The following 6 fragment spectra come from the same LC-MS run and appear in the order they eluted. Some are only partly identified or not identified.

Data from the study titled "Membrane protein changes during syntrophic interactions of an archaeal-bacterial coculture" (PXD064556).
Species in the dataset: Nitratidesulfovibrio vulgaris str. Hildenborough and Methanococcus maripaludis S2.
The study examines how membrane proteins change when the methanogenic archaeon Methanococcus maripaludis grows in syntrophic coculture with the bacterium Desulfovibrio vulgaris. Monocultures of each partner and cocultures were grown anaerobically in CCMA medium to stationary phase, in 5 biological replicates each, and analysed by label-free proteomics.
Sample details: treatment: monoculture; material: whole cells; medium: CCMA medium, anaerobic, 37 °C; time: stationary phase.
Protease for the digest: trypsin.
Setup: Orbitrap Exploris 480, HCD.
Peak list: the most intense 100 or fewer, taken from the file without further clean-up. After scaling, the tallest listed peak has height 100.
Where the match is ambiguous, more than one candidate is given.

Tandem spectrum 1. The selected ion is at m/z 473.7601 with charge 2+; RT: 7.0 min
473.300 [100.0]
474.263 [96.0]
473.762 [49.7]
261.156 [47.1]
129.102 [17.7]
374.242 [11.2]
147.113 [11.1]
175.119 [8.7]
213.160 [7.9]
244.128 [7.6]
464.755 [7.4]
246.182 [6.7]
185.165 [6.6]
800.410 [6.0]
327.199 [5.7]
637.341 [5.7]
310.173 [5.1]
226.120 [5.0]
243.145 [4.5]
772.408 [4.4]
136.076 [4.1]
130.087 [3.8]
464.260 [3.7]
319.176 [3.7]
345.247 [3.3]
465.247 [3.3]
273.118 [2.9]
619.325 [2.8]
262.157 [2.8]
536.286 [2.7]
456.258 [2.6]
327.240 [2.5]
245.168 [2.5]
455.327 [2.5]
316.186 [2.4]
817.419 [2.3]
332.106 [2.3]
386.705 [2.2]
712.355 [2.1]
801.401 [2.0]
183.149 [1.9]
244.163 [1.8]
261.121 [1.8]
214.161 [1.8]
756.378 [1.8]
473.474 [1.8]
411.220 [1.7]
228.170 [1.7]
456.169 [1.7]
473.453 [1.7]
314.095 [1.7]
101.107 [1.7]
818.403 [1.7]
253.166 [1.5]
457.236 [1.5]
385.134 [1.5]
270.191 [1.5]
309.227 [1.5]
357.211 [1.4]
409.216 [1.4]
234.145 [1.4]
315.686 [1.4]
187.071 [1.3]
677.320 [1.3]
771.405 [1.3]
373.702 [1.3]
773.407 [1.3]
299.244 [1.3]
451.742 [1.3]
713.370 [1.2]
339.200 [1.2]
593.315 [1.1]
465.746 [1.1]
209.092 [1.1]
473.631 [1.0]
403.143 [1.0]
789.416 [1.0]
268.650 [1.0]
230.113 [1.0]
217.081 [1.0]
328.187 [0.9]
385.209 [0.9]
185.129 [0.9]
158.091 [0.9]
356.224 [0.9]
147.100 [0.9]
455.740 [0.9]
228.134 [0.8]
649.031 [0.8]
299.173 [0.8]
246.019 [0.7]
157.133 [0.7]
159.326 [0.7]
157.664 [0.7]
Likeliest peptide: unidentified

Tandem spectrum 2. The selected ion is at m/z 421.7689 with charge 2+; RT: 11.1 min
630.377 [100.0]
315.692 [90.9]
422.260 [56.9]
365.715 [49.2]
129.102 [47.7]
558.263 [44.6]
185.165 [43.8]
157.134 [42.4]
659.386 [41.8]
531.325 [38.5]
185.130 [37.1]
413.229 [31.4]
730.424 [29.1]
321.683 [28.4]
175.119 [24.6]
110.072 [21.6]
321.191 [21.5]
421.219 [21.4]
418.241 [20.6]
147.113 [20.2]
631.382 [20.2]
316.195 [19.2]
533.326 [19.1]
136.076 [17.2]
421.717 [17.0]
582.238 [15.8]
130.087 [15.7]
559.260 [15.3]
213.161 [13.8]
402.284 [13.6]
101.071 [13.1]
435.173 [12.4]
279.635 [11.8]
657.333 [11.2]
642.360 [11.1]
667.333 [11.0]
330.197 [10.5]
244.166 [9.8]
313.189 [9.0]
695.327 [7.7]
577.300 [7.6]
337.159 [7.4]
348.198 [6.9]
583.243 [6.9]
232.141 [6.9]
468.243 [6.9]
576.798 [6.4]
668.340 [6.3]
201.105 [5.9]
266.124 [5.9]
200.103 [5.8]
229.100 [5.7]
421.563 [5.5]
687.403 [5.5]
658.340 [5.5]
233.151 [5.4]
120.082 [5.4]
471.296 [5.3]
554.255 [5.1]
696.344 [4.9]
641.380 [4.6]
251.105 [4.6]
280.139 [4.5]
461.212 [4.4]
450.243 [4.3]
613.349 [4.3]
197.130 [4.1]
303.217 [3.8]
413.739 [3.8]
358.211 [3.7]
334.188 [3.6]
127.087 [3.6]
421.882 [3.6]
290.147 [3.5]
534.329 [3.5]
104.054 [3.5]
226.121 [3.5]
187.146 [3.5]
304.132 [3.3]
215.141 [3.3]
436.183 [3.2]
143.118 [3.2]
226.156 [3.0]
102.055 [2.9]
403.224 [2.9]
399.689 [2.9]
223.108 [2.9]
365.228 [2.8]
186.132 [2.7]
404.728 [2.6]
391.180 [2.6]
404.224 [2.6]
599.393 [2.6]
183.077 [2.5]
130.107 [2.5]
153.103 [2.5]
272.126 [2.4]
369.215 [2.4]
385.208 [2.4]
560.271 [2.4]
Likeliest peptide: IVPMVKR
Confidence: 0.95
Could also be: nothing close
Calculated mass: 841.5208 Da
Intensity explained: 27%
Matched peaks: 104.054 is imm M; 175.119 is y1; 185.165 is a2; 213.161 is b2; 303.217 is y2; 315.692 is y5++; 316.195 is y5++ M+1; 365.228 is y6++; 402.284 is y3; 533.326 is y4; 534.329 is y4 M+1; 613.349 is y5-NH3; 630.377 is y5; 631.382 is y5 M+1

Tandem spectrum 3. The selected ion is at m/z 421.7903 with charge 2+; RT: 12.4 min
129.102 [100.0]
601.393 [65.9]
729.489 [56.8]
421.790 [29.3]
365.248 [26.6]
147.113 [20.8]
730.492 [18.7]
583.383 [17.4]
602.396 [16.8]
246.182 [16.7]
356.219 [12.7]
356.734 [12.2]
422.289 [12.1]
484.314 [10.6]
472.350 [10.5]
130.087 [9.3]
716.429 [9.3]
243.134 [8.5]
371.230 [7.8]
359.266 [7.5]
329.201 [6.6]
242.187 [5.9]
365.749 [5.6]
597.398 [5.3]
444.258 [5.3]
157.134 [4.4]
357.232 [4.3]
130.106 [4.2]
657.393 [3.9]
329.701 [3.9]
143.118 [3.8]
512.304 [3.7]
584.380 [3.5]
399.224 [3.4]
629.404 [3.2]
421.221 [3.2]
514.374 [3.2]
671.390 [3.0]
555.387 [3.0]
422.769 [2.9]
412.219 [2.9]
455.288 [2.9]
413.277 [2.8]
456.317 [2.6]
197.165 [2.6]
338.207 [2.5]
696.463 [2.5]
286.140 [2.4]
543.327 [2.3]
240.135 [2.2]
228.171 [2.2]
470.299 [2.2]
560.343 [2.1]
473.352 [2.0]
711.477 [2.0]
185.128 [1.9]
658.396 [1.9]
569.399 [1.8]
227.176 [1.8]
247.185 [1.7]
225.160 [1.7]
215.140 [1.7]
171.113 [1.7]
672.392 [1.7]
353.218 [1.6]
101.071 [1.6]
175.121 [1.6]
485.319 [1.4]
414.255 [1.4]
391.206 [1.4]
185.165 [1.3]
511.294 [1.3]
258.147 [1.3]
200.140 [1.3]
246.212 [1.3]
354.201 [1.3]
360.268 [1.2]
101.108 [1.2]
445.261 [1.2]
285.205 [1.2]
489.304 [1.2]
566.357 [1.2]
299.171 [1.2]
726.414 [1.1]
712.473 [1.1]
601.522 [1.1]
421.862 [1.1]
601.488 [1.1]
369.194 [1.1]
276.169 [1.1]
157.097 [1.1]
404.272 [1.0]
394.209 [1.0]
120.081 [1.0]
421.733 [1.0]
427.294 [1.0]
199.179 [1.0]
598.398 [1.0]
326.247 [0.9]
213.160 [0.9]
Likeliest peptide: IKEIIVK
Confidence: 0.90
Could also be: nothing close
Calculated mass: 841.5637 Da
Intensity explained: 82%
Matched peaks: 101.108 is imm K; 129.102 is y1-H2O; 130.087 is y1-NH3; 130.106 is y1-H2O M+1; 147.113 is y1; 185.165 is internal IV-CO; 199.179 is internal II-CO; 213.160 is internal IV; 215.140 is internal EI-CO; 225.160 is b2-NH3; 227.176 is internal II; 228.171 is y2-H2O; 240.135 is internal KE-H2O; 242.187 is b2; 243.134 is internal EI; 246.182 is y2; 247.185 is y2 M+1; 258.147 is internal KE; 326.247 is internal IIV; 338.207 is internal EII-H2O; 353.218 is b3-H2O; 354.201 is b3-NH3; 356.219 is internal EII; 356.734 is y6-NH3++; 357.232 is y6-NH3++ M+1; 359.266 is y3; 360.268 is y3 M+1; 365.248 is y6++; 365.749 is y6++ M+1; 371.230 is b3; 413.277 is precursor-NH3++; 421.790 is precursor++; 422.289 is precursor++ M+1; 455.288 is internal EIIV; 456.317 is a4; 472.350 is y4; 473.352 is y4 M+1; 484.314 is b4; 485.319 is b4 M+1; 583.383 is y5-H2O; 597.398 is b5; 598.398 is b5 M+1; 601.393 is y5; 602.396 is y5 M+1; 696.463 is b6; 711.477 is y6-H2O; 729.489 is y6; 730.492 is y6 M+1

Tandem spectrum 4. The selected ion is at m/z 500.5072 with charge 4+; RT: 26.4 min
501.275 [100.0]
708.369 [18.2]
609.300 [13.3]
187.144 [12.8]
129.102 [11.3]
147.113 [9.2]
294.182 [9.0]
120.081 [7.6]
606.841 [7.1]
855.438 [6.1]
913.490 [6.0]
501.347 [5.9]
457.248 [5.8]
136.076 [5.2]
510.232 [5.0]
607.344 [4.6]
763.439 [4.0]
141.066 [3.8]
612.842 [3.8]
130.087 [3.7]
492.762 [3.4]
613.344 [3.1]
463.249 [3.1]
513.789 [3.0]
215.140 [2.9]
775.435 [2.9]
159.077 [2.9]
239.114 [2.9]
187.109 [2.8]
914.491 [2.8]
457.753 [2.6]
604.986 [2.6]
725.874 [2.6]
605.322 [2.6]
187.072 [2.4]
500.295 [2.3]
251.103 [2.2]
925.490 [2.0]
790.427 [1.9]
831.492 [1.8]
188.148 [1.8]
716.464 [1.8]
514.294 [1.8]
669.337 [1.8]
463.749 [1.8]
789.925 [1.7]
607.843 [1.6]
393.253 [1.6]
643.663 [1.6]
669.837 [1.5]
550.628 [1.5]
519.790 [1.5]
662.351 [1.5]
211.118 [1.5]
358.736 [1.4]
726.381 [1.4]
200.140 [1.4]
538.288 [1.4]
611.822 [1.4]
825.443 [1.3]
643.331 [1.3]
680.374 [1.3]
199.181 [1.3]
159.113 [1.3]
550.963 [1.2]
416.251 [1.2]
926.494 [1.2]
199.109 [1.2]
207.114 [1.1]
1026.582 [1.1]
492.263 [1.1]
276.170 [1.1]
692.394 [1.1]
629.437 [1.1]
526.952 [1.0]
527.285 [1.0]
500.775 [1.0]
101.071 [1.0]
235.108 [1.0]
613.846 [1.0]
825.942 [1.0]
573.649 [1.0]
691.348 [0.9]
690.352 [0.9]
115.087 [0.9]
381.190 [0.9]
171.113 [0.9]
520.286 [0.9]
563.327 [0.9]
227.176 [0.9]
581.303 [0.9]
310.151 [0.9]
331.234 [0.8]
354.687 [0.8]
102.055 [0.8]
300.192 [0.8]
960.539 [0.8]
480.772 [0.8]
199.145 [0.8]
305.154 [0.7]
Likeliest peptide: unassigned

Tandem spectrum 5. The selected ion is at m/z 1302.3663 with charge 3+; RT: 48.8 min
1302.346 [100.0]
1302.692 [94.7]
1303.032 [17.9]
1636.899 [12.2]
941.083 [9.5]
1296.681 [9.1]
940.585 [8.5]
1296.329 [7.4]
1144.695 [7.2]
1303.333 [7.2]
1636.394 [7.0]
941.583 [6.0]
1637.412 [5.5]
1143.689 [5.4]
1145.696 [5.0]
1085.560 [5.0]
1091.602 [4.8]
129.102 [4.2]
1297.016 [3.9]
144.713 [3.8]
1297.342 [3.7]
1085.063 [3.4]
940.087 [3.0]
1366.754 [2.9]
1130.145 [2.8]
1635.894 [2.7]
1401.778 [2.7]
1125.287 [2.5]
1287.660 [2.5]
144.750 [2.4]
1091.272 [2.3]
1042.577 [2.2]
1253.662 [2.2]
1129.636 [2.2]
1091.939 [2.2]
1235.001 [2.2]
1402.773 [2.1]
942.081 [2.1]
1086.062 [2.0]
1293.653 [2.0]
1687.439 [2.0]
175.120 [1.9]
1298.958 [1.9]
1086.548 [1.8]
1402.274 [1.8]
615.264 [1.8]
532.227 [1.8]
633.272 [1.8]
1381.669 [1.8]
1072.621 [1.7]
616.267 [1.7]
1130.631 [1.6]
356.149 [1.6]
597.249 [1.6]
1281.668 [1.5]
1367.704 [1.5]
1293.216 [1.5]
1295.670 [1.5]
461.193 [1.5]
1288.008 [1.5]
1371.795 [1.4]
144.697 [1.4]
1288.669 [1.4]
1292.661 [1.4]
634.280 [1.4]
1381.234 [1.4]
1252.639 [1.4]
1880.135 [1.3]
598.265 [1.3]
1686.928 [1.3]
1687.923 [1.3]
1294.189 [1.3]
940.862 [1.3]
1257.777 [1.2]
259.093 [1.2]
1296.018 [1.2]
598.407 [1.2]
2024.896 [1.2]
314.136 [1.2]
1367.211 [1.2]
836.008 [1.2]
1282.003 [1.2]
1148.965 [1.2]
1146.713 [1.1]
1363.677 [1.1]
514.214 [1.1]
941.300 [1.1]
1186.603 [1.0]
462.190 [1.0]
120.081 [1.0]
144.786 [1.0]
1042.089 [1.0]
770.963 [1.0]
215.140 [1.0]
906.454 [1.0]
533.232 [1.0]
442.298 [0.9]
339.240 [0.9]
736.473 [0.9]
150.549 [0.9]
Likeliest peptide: no peptide assigned

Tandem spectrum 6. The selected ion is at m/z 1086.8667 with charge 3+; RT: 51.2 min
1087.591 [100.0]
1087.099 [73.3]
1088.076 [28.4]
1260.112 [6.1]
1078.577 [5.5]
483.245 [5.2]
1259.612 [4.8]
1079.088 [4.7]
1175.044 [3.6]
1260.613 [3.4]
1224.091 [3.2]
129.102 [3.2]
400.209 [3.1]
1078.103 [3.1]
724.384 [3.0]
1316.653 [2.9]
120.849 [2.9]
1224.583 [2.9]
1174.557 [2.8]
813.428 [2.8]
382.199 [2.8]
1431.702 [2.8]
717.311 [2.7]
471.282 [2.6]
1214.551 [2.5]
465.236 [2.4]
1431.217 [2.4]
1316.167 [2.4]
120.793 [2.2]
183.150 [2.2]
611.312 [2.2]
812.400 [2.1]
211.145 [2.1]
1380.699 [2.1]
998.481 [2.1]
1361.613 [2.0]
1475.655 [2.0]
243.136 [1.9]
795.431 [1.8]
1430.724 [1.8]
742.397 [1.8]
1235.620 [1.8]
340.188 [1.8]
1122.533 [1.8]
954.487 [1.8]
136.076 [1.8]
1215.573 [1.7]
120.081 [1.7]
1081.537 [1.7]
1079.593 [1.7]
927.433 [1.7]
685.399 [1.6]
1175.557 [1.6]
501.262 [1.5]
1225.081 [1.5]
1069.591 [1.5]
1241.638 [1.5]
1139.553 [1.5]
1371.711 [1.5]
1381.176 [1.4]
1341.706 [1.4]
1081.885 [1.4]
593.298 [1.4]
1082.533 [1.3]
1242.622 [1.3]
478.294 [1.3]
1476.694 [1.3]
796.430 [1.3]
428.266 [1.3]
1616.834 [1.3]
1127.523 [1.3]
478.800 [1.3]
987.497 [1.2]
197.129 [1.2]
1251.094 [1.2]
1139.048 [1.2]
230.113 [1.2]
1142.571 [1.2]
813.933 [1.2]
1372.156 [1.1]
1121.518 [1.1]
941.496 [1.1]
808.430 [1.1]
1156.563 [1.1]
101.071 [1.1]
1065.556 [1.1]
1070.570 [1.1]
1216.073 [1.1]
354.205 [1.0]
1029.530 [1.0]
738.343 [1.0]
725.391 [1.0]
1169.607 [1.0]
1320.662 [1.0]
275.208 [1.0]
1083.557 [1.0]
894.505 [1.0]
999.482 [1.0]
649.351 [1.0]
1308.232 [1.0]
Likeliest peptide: no reliable match